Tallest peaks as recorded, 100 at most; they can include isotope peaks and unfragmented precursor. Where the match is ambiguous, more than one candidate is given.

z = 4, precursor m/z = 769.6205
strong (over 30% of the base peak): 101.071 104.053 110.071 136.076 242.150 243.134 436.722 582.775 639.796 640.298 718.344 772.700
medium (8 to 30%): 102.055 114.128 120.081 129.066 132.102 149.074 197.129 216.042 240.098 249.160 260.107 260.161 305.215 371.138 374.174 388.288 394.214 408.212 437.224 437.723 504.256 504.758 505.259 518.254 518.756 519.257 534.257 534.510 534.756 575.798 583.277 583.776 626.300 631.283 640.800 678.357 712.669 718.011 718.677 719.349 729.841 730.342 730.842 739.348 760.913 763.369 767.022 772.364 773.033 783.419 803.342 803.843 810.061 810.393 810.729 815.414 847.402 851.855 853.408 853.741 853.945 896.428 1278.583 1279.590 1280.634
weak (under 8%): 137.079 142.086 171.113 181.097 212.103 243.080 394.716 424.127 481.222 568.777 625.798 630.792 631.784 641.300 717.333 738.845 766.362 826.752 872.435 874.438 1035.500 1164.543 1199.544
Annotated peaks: y2 +QI = 260.161; b3 +(tmtpro)-MQN = 678.357; b4 +H = 815.414; b4²⁺ = 408.212; b5 +G = 872.435; b5²⁺ = 436.722; b6 +Y = 1035.500; b6²⁺ = 518.254; b7 +E = 1164.543; b7²⁺ = 582.775; b8 +N = 1278.583; b8²⁺ = 639.796; b10²⁺ +PT = 738.845; b12³⁺ +Y(ph)K(tmtpro) = 718.011; b13³⁺ +Y = 772.364; b14³⁺ +L = 810.061; y2-H2O = 242.150; y2-NH3 = 243.134; y3-NH3 = 374.174; b8-H2O²⁺ = 630.792; b10-H2O²⁺ = 729.841; b11-NH3²⁺ = 851.855; internal NP = 212.103; internal QM = 260.107; internal YLEQ = 534.257; internal PTY(ph)K(tmtpro) = 874.438; immonium Q = 101.071; immonium E = 102.055; immonium M = 104.053; immonium H = 110.071; immonium Y = 136.076; immonium Y(ph) = 216.042; tag ion = 305.215; immonium Y iso1 = 137.079; b5²⁺ iso1 = 437.224; b5²⁺ iso2 = 437.723; b6²⁺ iso1 = 518.756; b7²⁺ iso1 = 583.277; b7²⁺ iso2 = 583.776; b8²⁺ iso1 = 640.298; b8²⁺ iso2 = 640.800; b8²⁺ iso3 = 641.300; b12³⁺ iso1 = 718.344; b12³⁺ iso2 = 718.677; b10-H2O²⁺ iso1 = 730.342; b10-H2O²⁺ iso2 = 730.842; b10²⁺ iso1 = 739.348; b13³⁺ iso1 = 772.700; b13³⁺ iso2 = 773.033; b14³⁺ iso1 = 810.393; b14³⁺ iso2 = 810.729; b8 iso1 = 1279.590
Peptide: (tmtpro)-MQNHGYENPTY(ph)K(tmtpro)YLEQMQI (toss-up); else (tmtpro)-MQNHGYENPTYK(tmtpro)Y(ph)LEQMQI (long shot); else (tmtpro)-MQNHGYENPT(ph)YK(tmtpro)YLEQMQI (long shot)
From protein: Amyloid beta precursor like protein 2 (APLP2, Q06481) | Location: 745-763 | Taxon: Homo sapiens | Precursor neutral mass: 3074.453 Da

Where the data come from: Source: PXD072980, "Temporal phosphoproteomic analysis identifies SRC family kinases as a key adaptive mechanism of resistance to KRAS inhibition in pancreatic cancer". The sample under study is from Homo sapiens. Tryptic peptides TMT-labelled and pooled; phosphotyrosine immunoprecipitation (4G10, PT66) then Fe-NTA cleanup; C18 capillary nanoLC, DDA on Orbitrap Exploris 480; crude total peptides run on Q Exactive Plus for channel normalisation. Sample details: strain: Panc 04.03; material: pancreatic cancer cells. The proteins underwent trypsin digestion. The instrument was Orbitrap Exploris 480, and the fragmentation method was HCD.